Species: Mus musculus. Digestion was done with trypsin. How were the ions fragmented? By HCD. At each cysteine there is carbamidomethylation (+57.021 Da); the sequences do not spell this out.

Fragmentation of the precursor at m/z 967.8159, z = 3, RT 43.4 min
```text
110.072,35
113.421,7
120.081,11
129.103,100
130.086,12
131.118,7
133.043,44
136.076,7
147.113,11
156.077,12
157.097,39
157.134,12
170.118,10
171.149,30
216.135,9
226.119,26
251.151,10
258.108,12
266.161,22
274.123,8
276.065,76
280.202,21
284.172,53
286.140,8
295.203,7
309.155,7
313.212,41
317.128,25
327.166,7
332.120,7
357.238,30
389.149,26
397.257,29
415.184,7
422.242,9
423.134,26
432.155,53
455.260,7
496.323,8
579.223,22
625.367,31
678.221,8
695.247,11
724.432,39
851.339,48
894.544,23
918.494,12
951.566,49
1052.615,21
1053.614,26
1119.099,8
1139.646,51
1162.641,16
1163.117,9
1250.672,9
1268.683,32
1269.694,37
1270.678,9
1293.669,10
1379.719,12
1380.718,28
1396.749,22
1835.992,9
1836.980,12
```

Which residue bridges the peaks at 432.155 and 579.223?
Difference 147.068, in line with phenylalanine (F) (residue mass 147.068).

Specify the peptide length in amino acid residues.
26 residues.

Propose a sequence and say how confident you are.
- (+43.01)-ICDFSNASKPQTIQESTGGIVEVLHK (confidence 90%)

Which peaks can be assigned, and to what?
129.103 → a_1
276.065 → internal-CD
432.155 → b_3
284.172 → y_2
1139.646 → y_11
951.566 → y_9
851.339 → b_7
133.043 → Imm-C(cam)
724.432 → y_6
157.097 → b_1
1269.694 → y_12 M+1
110.072 → Imm-H
1268.683 → y_12
625.367 → y_5
397.257 → y_3
1053.614 → y_10 M+1
226.119 → internal-PQ
423.134 → internal-CDF
317.128 → b_2
894.544 → y_8
1396.749 → y_13
266.161 → y_2-H2O
579.223 → b_4
1052.615 → y_10
258.108 → internal-QE
1379.719 → y_13-NH3
1836.980 → y_17 M+1
918.494 → y_17^2+
130.086 → y_1-NH3
147.113 → y_1
120.081 → Imm-F
251.151 → internal-LH
216.135 → internal-SK
1835.992 → y_17
1250.672 → y_12-H2O
496.323 → y_4
327.166 → internal-PQT
309.155 → internal-PQT-H2O
455.260 → internal-KPQT

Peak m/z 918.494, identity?
At m/z 918.494: y_17^2+, corresponding to the last 17 residues (PQTIQESTGGIVEVLHK), charge 2+.

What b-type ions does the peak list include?
b1, b2, b3, b4 and b7.

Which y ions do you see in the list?
y1, y2, y3, y4, y5, y6, y8, y9, y10, y11, y12, y13 and y17.